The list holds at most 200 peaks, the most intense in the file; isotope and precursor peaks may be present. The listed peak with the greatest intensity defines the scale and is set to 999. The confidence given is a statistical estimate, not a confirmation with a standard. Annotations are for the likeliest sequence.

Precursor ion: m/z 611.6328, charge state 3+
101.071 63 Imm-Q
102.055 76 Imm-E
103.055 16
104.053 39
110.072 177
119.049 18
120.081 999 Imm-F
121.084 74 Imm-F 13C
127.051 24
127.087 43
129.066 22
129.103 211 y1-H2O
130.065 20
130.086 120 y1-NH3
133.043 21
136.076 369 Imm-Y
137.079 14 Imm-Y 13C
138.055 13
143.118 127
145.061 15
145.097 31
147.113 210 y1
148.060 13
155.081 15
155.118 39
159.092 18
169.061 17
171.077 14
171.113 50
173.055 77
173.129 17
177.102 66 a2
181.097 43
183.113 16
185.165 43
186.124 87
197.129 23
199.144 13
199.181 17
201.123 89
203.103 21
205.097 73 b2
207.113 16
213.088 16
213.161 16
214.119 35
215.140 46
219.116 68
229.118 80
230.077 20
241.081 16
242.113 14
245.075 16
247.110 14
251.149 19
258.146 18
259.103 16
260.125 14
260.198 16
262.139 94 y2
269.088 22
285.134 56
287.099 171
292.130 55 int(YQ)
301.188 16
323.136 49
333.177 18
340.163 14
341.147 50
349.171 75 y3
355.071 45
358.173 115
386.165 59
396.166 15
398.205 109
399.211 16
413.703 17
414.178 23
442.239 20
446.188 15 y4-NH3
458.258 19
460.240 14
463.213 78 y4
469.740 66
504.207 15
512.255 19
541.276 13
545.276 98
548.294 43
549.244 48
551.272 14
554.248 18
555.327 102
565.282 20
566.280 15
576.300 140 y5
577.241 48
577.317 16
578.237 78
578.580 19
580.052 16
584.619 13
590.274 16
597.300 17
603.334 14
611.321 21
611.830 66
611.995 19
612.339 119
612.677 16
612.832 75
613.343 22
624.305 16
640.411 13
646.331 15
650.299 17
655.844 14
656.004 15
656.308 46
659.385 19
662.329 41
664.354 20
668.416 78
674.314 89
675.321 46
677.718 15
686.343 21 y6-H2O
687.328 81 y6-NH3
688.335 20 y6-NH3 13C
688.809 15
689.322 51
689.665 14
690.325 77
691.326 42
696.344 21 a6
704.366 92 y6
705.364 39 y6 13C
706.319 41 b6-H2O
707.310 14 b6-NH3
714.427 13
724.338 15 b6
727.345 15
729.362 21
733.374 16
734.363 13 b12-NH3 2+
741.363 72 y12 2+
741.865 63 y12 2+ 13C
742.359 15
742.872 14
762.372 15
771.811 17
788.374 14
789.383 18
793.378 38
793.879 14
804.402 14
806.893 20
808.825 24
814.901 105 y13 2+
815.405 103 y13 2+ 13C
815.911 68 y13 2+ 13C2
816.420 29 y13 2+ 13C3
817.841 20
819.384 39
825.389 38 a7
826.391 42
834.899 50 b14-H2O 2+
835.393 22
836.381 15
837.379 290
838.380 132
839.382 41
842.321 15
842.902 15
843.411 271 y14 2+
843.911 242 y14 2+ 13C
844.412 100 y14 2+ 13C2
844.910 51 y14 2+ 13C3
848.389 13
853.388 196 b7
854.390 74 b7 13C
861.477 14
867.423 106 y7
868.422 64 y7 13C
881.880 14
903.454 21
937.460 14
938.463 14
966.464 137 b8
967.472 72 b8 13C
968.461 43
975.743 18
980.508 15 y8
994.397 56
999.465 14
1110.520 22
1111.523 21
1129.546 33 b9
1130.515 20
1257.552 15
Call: FGFSREEIYQLNSDK (secure, 99%)
Modified residues: none
Mass error: +1.4 ppm
Intensity explained: 48%
Bond coverage: 12 of 14
Source protein: Alpha-methylacyl-CoA racemase (AMACR, Q9UHK6)
Residues: 357-371
Species: Homo sapiens
Observed mass: 1831.877 Da
Order taken from the database: S4-E6

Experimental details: Source organism: Homo sapiens. Sample conditions: method: Q Exactive, LC-MS/MS. The peptide ions were fragmented by HCD.